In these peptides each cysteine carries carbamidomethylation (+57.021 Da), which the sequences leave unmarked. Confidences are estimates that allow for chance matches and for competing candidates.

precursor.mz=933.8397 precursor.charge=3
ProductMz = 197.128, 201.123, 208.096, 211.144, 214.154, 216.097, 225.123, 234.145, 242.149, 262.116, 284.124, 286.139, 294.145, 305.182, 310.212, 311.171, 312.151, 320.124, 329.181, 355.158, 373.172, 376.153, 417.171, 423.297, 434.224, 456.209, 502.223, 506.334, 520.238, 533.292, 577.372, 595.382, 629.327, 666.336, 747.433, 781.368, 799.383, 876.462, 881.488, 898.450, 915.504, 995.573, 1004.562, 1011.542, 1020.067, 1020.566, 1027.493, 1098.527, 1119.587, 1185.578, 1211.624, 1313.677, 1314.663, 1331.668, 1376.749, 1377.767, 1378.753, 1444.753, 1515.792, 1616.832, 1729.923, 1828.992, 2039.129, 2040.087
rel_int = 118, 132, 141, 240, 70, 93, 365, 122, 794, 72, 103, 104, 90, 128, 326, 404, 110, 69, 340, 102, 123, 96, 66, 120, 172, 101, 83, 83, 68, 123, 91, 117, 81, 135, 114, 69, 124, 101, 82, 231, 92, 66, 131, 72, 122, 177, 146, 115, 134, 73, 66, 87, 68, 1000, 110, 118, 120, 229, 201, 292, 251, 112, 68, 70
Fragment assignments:
* 234.145 = y2
* 305.182 = y3
* 434.224 = y4
* 533.292 = y5
* 876.462 = y8
* 1004.562 = y9
* 1119.587 = y10
* 1331.668 = y12
* 666.336 = y12^2+
* 1444.753 = y13
* 1515.792 = y14
* 1616.832 = y15
* 1729.923 = y16
* 1828.992 = y17
* 2039.129 = y19
* 1020.067 = y19^2+
* 242.149 = b2
* 329.181 = b3
* 225.123 = b2-17
* 311.171 = b3-18
* 214.154 = a2
* 201.123 = int. SL
* 211.144 = int. PI
* 216.097 = int. QS
* 286.139 = int. LGD
* 310.212 = int. PIV
* 320.124 = int. GDF
* 355.158 = int. DKE-18
* 373.172 = int. DKE
* 423.297 = int. PIVL
* 456.209 = int. PDDK
* 595.382 = int. PIVLTA
* 1020.566 = y19^2+ isotope
First choice: LQSLGDFPIVLTALPDDKETLVEASK (prob. 99%)
Mods: none
Formula: C126H207N29O42
Theoretical neutral mass: 2798.4953 Da
Precursor error: +0.7 ppm
Matched intensity: 70%
Measured neutral mass: 2798.497 Da
Stretches of unproven order: L1-Q2, L4-F7, P8-I9, P15-D16, E19-L21, S25-K26

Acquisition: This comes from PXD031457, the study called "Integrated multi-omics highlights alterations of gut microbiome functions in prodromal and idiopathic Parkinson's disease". Sample conditions: organism: human gut metagenome; material: feces. Proteins were proteolysed with trypsin. The spectra were recorded on Q Exactive HF.